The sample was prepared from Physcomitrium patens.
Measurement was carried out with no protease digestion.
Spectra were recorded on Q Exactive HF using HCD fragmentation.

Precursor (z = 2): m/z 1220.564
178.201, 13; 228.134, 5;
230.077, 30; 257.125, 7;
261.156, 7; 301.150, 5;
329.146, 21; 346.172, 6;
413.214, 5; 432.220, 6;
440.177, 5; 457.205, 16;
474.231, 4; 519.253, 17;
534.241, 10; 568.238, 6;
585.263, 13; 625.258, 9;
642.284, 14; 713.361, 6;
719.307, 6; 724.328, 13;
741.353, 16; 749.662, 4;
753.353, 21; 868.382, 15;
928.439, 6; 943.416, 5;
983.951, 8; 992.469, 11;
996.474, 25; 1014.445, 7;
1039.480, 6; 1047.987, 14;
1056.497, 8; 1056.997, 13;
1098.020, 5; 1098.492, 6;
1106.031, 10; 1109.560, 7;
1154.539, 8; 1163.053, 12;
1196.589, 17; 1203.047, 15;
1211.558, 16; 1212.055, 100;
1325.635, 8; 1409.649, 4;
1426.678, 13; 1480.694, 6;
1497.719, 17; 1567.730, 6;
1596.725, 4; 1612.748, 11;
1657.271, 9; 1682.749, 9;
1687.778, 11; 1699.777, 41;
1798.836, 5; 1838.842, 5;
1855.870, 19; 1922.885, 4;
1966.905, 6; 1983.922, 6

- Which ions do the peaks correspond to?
  y2+ +KN (261.156); y4+ +GN (432.220); y5+ +S (519.253); y7+ +SF (753.353); y8+ +D (868.382); y9+ +K (996.474); y10+ +I (1109.560); y11+ +S (1196.589); y12+ +E (1325.635); y13+ +T (1426.678); y14+ +A (1497.719); y15+ +D (1612.748); y16+ +S (1699.777); y17+ +V (1798.836); y18+ +G (1855.870); y18++ (928.439); y19+ +Q (1983.922); y19++ (992.469); y20++ +Q (1056.497); y21++ +V (1106.031); y22++ +N (1163.053); b2+ +DN (230.077); b3+ +V (329.146); b4+ +Q (457.205); b5+ +Q (585.263); b6+ +G (642.284); b7+ +V (741.353); b9+ +SD (943.416); b10+ +A (1014.445); b16+ (1687.778); b22++ (1154.539); y13-NH3+ (1409.649); y14-NH3+ (1480.694); y16-NH3+ (1682.749); y18-NH3+ (1838.842); y19-NH3+ (1966.905); y19-NH3++ (983.951); y20-NH3++ (1047.987); b4-NH3+ (440.177); b5-NH3+ (568.238); b6-NH3+ (625.258); b7-NH3+ (724.328); a3+ (301.150); a7+ (713.361); precursor-H2O++ (1211.558); precursor-NH3++ (1212.055); VQ internal (228.134); QQ internal (257.125); VQQG internal (413.214); y20++ isotope (1056.997)

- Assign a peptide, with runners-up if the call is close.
  DNVQQGVSDATESIKDSFSGNKN, 0.99

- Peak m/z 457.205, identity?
  At m/z 457.205: b4+, corresponding to the first 4 residues (DNVQ), charge 1+.

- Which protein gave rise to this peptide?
  Uncharacterized protein (LOC112295848, A0A2K1IWY2), residues 179 to 201.

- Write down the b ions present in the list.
  b2, b3, b4, b5, b6, b7, b9, b10, b16 and b22.

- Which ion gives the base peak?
  The annotation at m/z 1212.055 is precursor-NH3++, which stands for the whole peptide after loss of ammonia.